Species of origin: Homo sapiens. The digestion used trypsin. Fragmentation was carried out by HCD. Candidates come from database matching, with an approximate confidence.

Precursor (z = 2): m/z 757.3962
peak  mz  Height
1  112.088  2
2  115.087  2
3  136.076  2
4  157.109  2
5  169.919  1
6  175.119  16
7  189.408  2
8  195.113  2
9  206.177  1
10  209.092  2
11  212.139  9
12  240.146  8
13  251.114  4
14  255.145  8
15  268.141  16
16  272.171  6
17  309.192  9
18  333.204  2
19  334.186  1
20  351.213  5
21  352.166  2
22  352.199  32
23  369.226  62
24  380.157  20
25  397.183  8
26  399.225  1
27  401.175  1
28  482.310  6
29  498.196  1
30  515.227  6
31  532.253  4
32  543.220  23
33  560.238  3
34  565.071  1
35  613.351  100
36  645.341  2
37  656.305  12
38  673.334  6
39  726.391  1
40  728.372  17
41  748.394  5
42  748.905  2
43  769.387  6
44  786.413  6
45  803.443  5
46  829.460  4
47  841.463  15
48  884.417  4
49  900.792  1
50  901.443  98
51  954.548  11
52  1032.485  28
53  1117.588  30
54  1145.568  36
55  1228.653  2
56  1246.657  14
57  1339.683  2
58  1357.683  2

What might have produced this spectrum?
[-17.0265]-QREYLLDMIPPR [0.99]

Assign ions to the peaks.
immonium R-NH3 at 112.09, immonium Y at 136.08, y1-H2O at 157.11, y1 at 175.12, internal PP at 195.11, a2 at 240.15, b2-NH3 at 251.11, y2-NH3 at 255.15, b2 at 268.14, y2 at 272.17, y3-H2O at 351.21, y3-NH3 at 352.20, y3 at 369.23, b3-NH3 at 380.16, b3 at 397.18, y4 at 482.31, b4-NH3 at 543.22, y5 at 613.35, a5 at 645.34, b5-NH3 at 656.31, b5 at 673.33, y6 at 728.37, parent-H2O 2+ at 748.39, b6-NH3 at 769.39, b6 at 786.41, y7 at 841.46, b7-NH3 at 884.42, b7 at 901.44, y8 at 954.55, b8 at 1032.49, b9 at 1145.57, y10-H2O at 1228.65, y10 at 1246.66, b11 at 1339.68

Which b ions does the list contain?
b2, b3, b5, b6, b7, b8, b9 and b11.

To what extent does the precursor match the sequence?
theoretical_mz=757.3952; error=+1.3 ppm.

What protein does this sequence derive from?
Transcriptional repressor p66-alpha (GATAD2A, Q86YP4), residues 613 to 624; the same sequence is also encoded elsewhere (other genes: 1).